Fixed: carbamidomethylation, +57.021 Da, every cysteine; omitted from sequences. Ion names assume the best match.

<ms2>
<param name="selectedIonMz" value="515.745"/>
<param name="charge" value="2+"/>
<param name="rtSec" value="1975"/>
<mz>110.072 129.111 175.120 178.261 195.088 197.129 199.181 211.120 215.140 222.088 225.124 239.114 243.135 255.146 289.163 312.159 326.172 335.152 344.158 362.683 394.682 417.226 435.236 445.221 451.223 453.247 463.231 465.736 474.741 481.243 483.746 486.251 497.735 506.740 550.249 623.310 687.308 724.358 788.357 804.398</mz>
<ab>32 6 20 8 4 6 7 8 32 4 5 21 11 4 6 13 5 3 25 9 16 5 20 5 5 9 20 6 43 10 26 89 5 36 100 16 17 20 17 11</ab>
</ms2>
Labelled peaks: 175.120 = y1+ +R | 550.249 = y4+ +PMM[Oxidation] | 687.308 = y5+ +H | 344.158 = y5++ | 788.357 = y6+ +T | 394.682 = y6++ | 451.223 = y7++ +L | 243.135 = b2+ +EL | 481.243 = b4+ +TH | 486.251 = y4-CH4SO+ | 623.310 = y5-CH4SO+ | 312.159 = y5-CH4SO++ | 724.358 = y6-CH4SO+ | 362.683 = y6-CH4SO++ | 225.124 = b2-H2O+ | 326.172 = b3-H2O+ | 463.231 = b4-H2O+ | 215.140 = a2+ | 453.247 = a4+ | 483.746 = parent-CH4SO++ | 506.740 = parent-H2O++ | 211.120 = int TH-CO | 239.114 = int TH | 110.072 = imm(H)
Shortlist:
- ELTHPMM[Oxidation]R	55%
- ELTHPM[Oxidation]MR	45%
Same sequence; the site is what is uncertain.
Protein match: 3-oxoacyl-[acyl-carrier-protein] reductase (fabG2, Q2KA90)
Location: 121-128

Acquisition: Source species: Rhizobium etli CFN 42. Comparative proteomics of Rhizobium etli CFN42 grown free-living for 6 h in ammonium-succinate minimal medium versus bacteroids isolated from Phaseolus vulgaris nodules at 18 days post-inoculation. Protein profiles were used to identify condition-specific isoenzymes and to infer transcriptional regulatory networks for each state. Sample conditions: strain: CFN42; material: free-living cells; setting: free-living culture; time: 6 h growth; medium: minimal medium with ammonium chloride and succinate. The protease here was trypsin. The spectra come from LTQ, and fragmentation was by HCD.